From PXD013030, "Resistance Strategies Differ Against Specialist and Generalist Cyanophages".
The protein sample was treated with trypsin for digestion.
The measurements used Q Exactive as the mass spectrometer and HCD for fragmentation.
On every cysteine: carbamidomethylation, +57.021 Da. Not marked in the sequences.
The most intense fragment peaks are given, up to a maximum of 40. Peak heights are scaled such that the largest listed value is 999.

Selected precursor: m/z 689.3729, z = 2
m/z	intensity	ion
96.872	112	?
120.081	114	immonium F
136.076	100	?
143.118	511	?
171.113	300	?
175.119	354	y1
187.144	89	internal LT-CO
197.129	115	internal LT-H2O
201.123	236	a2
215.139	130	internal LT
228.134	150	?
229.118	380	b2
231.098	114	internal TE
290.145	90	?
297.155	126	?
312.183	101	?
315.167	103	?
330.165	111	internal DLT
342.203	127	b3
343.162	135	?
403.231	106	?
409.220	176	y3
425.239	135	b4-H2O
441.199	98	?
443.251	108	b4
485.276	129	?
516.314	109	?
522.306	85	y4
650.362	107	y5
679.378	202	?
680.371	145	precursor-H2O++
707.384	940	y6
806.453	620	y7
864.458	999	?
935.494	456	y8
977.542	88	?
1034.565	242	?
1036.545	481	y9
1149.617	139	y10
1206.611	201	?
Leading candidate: LDLTEVGQLSFR - very strong
Backbone bonds with an ion: 9 of 11 | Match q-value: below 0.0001 | Neutral mass: 1376.731 Da | Order not fixed by the main ion series: L1-D2, S10-F11